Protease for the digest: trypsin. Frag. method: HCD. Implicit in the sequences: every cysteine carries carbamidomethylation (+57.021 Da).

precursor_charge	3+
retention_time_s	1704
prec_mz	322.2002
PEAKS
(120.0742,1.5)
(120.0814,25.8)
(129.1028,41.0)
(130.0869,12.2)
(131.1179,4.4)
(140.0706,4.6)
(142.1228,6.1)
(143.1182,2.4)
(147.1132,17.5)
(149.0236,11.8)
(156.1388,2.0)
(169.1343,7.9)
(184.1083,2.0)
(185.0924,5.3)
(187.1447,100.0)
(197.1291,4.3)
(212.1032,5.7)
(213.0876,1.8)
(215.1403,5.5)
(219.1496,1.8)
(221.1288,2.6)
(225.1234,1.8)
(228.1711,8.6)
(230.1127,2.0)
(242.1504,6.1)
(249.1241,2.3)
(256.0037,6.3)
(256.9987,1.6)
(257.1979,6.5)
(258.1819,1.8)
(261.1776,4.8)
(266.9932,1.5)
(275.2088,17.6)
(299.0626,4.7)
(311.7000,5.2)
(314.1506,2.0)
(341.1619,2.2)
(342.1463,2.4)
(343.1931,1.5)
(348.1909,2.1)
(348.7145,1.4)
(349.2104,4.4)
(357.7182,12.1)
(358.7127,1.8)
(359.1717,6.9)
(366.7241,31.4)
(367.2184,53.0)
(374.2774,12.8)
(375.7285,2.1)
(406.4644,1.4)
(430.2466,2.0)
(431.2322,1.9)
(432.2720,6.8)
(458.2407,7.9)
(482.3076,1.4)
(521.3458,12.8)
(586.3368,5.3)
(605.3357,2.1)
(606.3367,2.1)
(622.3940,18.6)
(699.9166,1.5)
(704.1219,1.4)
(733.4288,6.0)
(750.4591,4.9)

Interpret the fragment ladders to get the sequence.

The precursor ion (m/z 322.2002, charge 3+) has a neutral mass of 963.579 Da.

Stepping through the y ions from the C-terminus, beginning from water plus a proton (19.018):
y1 147.1132: +128.0954 = K
y2 275.2088: +128.0956 = K
y3 374.2774: +99.0686 = V
y4 521.3458: +147.0684 = F
y5 622.3940: +101.0482 = T
y6 750.4591: +128.0651 = Q
From: last y ion; to: whole peptide (MH+); difference: 214.13 = a gap that could be L/I + T

The steps fix [214.13]QTFVKK, where a mass stands for residues that they leave open.

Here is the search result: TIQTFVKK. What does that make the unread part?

TI weighs 214.132, for the gap of 214.13.
Whole peptide: calculated 963.575 Da, measured 963.579.

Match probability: 0.99
Ion assignments:
mz,ion
120.0814,Imm-F
129.1028,y1-H2O
130.0869,y1-NH3
147.1132,y1
187.1447,a2
197.1291,b2-H2O
212.1032,internal QT-H2O
215.1403,b2
221.1288,internal TF-CO
228.1711,internal VK
230.1127,internal QT
242.1504,internal IQ
249.1241,internal TF
257.1979,y2-H2O
258.1819,y2-NH3
261.1776,y4 2+
275.2088,y2
311.7000,y5 2+
348.1909,internal TFV
366.7241,y6-H2O 2+
367.2184,y6-NH3 2+
374.2774,y3
375.7285,y6 2+
432.2720,y7 2+
521.3458,y4
622.3940,y5
733.4288,y6-NH3
750.4591,y6